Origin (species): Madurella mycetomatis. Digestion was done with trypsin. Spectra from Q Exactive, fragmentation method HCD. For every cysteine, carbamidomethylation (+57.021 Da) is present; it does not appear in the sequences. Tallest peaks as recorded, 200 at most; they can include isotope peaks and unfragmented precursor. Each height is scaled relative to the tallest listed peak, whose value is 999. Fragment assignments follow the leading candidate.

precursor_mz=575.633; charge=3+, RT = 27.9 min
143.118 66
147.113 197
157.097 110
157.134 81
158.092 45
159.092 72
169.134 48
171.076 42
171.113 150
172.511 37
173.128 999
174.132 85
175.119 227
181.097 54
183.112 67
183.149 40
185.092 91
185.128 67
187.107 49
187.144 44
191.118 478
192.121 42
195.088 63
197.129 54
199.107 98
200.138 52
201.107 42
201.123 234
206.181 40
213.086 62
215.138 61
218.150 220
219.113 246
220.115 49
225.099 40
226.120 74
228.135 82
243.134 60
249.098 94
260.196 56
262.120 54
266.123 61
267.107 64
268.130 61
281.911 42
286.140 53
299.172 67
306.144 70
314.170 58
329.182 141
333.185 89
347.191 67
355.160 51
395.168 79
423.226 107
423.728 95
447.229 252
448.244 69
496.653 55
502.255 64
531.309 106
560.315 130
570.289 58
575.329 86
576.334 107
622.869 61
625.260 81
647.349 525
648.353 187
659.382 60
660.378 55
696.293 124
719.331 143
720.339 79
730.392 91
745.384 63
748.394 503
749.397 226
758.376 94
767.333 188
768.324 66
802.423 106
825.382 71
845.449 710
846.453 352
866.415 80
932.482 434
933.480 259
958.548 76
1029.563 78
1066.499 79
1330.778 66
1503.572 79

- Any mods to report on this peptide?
  The answer is no.

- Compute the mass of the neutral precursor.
  1723.877 Da = 3 × (m/z − 1.00728).

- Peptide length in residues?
  Peptide length = 16 residues.

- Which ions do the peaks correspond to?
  [(147.113, "y1"), (173.128, "a2"), (174.132, "a2 isotope"), (183.112, "b2-H2O"), (200.138, "y2-H2O"), (201.123, "b2"), (218.150, "y2"), (299.172, "AVQ internal"), (314.170, "ALE internal"), (329.182, "y3-H2O"), (347.191, "y3"), (395.168, "EQH internal"), (531.309, "y5"), (659.382, "y6"), (825.382, "b7"), (1029.563, "y10"), (1066.499, "b10")]

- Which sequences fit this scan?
  SLTEQHEAAVQALEAK [confident, 99%]

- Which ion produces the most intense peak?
  Identity of m/z 173.128: a2 - the first 2 residues (SL), charge 1+, minus CO.

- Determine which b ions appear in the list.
  b2, b7 and b10.

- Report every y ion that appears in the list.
  y1, y2, y3, y5, y6 and y10.